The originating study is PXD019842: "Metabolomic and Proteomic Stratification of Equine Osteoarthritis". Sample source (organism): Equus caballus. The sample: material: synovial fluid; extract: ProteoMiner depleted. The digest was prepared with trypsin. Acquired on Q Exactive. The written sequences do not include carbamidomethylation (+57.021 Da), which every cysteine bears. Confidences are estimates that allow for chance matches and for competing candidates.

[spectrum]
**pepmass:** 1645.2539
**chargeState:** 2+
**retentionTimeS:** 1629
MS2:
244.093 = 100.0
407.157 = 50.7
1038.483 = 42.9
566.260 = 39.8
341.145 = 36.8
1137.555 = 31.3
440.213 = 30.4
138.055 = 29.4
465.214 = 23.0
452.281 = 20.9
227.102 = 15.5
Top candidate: DQYVEPENVAVQCDSGYVVVGSQSITCSAK
P(correct): 60%
Fragment matches: 227.102 [internal-EP], 244.093 [b2], 341.145 [internal-PEN], 407.157 [b3], 440.213 [internal-PENV], 465.214 [y4], 566.260 [y5], 1038.483 [y10], 1137.555 [y11]